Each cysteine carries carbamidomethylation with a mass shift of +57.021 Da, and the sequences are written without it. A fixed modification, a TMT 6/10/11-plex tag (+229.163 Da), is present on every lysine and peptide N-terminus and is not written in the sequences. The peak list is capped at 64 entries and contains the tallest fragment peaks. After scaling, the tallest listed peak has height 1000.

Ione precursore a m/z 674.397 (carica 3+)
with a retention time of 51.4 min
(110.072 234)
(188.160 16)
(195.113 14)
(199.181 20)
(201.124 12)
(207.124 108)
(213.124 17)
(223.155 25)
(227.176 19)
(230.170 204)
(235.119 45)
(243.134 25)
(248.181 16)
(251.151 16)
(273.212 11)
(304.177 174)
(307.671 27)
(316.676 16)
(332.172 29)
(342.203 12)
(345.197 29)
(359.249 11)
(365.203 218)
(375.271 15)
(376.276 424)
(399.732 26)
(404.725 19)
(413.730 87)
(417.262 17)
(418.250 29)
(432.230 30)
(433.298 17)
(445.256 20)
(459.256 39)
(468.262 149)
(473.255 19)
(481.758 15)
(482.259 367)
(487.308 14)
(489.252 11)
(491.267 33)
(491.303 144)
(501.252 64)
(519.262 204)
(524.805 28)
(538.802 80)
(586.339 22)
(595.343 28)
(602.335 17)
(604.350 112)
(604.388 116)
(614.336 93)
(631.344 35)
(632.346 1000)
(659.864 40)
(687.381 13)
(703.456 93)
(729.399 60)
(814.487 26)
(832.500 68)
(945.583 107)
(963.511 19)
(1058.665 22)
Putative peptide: DSSLPPHILEVIDK
Est. probability: 99%
Alternative assignments: -
Molecular formula: C86[13C]8H155N19[15N]2O27
Protein match: Probable ATP-dependent RNA helicase DDX23 (Ddx23, D3Z0M9)
Protein positions: 394-407
Labelled peaks: 376.276 [y1]; 491.303 [y2]; 604.388 [y3]; 703.456 [y4]; 832.500 [y5]; 945.583 [y6]; 1058.665 [y7]; 345.197 [b1]; 432.230 [b2]; 519.262 [b3]; 632.346 [b4]; 729.399 [b5]; 963.511 [b7]; 482.259 [b7++]; 538.802 [b8++]; 595.343 [b9++]; 659.864 [b10++]; 359.249 [y1-NH3]; 814.487 [y5-H2O]; 501.252 [b3-H2O]; 614.336 [b4-H2O]; 473.255 [b7-H2O++]; 586.339 [b9-H2O++]; 491.267 [a3]; 604.350 [a4]; 195.113 [int PP]; 199.181 [int IL-CO]; 201.124 [int SL]; 207.124 [int PH-CO]; 223.155 [int HI-CO]; 227.176 [int IL]; 235.119 [int PH]; 243.134 [int LE]; 251.151 [int HI]; 332.172 [int PPH]; 342.203 [int LEV]; 445.256 [int LPPH]; 687.381 [int PPHILE]; 110.072 [imm H]; 230.170 [intact tag]

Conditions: Sample organism: Mus musculus. The sample: strain: C57BL/6 background; material: tibialis anterior muscle; health: mixed: healthy and Duchenne muscular dystrophy models; multiplexed genotypes: wild type, mdx, mdx52 (3 mice each); fraction: IEF fraction 48. The peptides result from digestion with trypsin. Note that the data were acquired on Q Exactive with HCD fragmentation.